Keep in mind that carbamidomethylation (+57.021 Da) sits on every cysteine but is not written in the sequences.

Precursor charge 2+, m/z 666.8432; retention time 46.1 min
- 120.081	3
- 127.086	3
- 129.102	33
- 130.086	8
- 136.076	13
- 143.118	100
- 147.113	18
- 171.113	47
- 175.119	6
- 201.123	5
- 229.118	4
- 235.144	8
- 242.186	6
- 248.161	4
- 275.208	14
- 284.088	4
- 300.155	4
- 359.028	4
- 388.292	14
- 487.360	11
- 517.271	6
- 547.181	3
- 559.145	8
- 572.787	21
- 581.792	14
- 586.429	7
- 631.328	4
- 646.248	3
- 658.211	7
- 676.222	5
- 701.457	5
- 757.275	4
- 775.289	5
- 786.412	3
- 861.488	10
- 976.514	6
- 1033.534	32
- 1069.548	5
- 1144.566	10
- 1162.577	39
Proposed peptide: AVEGDCDVVLKK (confidence 0.99)
Modified residues: only the fixed ones; Chemical formula: C56H97N15O20S; Calculated monoisotopic mass: 1331.6755 Da; Precursor mass error: -2.7 ppm; Intensity explained: 82%; Bonds covered: 11 of 11; Precursor neutral mass: 1331.672 Da; Cleavage: one end was not made by the enzyme
Assigned peaks: y(1)-H2O = 129.102, y(1)-NH3 = 130.086, a(2) = 143.118, y(1) = 147.113, b(2) = 171.113, internal VE-CO = 201.123, internal VE = 229.118, internal LK = 242.186, y(2) = 275.208, b(3) = 300.155, y(3) = 388.292, y(4) = 487.360, y(9)^2 = 517.271, y(10)-H2O^2 = 572.787, y(10)^2 = 581.792, y(5) = 586.429, y(11)^2 = 631.328, y(6) = 701.457, y(7) = 861.488, y(8) = 976.514, y(9) = 1033.534, y(10)-H2O = 1144.566, y(10) = 1162.577

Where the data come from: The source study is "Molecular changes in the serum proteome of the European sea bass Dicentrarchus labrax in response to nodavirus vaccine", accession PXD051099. The biological material was derived from Dicentrarchus labrax. Recorded for this sample: material: blood serum. Digestion of the proteins employed trypsin. Instrument | Orbitrap Exploris 480.